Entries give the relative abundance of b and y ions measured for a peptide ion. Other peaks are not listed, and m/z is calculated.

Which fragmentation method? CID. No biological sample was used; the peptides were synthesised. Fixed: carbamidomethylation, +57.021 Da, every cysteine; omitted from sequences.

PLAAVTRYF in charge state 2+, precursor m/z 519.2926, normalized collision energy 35
940.525 <7> "y8";
872.499 <10> "b8";
827.441 <100> "y7";
756.404 <32> "y6";
709.436 <14> "b7";
685.367 <40> "y5";
586.298 <44> "y4";
553.334 <5> "b6";
485.251 <10> "y3";
470.766 <8> "y8++";
452.287 <29> "b5";
436.753 <35> "b8++";
414.224 <2> "y7++";
355.221 <14> "b7++";
353.218 <21> "b4";
343.187 <2> "y5++";
329.150 <9> "y2";
282.181 <22> "b3";
211.144 <28> "b2";
166.086 <2> "y1"

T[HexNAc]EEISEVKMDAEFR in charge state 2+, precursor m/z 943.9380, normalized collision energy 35
1712.757 <1> "b13";
1565.689 <17> "b12";
1453.699 <3> "y12";
1436.646 <4> "b11";
1365.609 <32> "b10";
1324.657 <4> "y11";
1250.582 <5> "b9";
1211.573 <17> "y10";
1124.541 <18> "y9";
1119.542 <12> "b8";
995.498 <44> "y8";
896.429 <100> "y7";
892.378 <15> "b6";
856.882 <3> "b13++";
768.334 <79> "y6";
727.353 <47> "y12++";
718.827 <12> "b11++";
683.308 <2> "b10++";
676.304 <7> "b4";
662.832 <25> "y11++";
637.294 <43> "y5";
625.795 <3> "b9++";
606.290 <21> "y10++";
563.220 <3> "b3";
562.774 <6> "y9++";
560.274 <4> "b8++";
522.267 <81> "y4";
451.230 <12> "y3";
434.177 <3> "b2";
322.187 <56> "y2"

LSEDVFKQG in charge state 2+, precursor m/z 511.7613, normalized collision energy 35
947.483 <1> "b8";
909.431 <21> "y8";
822.399 <67> "y7";
819.425 <80> "b7";
693.357 <38> "y6";
691.330 <38> "b6";
578.330 <26> "y5";
544.261 <44> "b5";
479.261 <100> "y4";
474.245 <93> "b8++";
455.219 <9> "y8++";
445.193 <45> "b4";
411.703 <13> "y7++";
410.216 <6> "b7++";
332.193 <44> "y3";
330.166 <5> "b3";
204.098 <23> "y2";
201.123 <25> "b2"

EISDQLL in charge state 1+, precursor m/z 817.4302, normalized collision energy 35
688.388 <1> "y6";
686.336 <100> "b6";
575.304 <12> "y5";
573.251 <27> "b5";
488.271 <2> "y4";
445.193 <2> "b4";
373.245 <3> "y3"

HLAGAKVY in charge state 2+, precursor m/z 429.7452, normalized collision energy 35
721.424 <17> "y7";
677.409 <8> "b7";
608.340 <85> "y6";
578.341 <43> "b6";
537.303 <13> "y5";
480.282 <1> "y4";
450.246 <18> "b5";
409.245 <22> "y3";
379.209 <3> "b4";
339.208 <100> "b7++";
322.187 <8> "b3";
304.674 <11> "y6++";
289.674 <4> "b6++";
281.150 <27> "y2";
251.150 <89> "b2";
182.081 <18> "y1"

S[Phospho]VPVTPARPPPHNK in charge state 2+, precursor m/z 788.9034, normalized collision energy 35
1316.651 <1> "b12";
1310.733 <7> "y12";
1213.680 <2> "y11";
1114.612 <6> "y10";
1013.564 <20> "y9";
916.511 <2> "y8";
888.434 <18> "b8";
845.474 <2> "y7";
732.333 <60> "b7";
715.851 <4> "b13++";
705.404 <48> "y13++";
689.373 <39> "y6";
661.296 <10> "b6";
655.870 <100> "y12++";
607.344 <1> "y11++";
592.320 <7> "y5";
557.809 <10> "y10++";
507.286 <5> "y9++";
495.267 <2> "y4";
267.074 <1> "b2";
261.156 <2> "y2"